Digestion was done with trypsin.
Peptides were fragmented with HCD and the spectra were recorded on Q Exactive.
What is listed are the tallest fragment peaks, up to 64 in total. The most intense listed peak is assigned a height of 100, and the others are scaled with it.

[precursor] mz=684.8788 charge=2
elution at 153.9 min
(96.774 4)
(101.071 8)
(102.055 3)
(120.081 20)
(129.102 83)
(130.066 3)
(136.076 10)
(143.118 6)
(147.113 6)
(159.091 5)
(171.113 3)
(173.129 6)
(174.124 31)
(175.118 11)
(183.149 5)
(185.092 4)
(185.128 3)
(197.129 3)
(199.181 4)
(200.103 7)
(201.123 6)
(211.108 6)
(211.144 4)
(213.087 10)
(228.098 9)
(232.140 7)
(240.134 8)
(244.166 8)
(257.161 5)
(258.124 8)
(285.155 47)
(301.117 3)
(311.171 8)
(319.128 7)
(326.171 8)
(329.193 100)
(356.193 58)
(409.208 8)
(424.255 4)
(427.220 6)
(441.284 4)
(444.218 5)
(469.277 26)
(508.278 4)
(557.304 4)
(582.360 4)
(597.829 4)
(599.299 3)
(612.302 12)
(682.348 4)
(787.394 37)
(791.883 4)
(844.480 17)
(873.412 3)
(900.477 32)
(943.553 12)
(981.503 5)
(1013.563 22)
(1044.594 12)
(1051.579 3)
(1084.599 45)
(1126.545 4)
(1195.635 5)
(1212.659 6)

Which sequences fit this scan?
[Carbamidomethyl]-VQALITELDPGR (90%)

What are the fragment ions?
101.071 = imm(Q); 102.055 = imm(E); 129.102 = a1; 175.118 = y1; 185.092 = int. DP-CO; 185.128 = int. AL; 200.103 = int. QA; 213.087 = int. DP; 232.140 = y2; 257.161 = a2; 285.155 = b2; 326.171 = int. LDP; 329.193 = y3; 356.193 = b3; 441.284 = a4; 444.218 = y4; 469.277 = b4; 557.304 = y5; 582.360 = b5; 597.829 = y11-H2O^2; 787.394 = y7; 900.477 = y8; 1013.563 = y9; 1084.599 = y10; 1195.635 = y11-NH3; 1212.659 = y11

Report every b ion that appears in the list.
b2, b3, b4 and b5.

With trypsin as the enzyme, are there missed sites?
Zero missed sites.

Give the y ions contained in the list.
y1, y2, y3, y4, y5, y7, y8, y9, y10 and y11.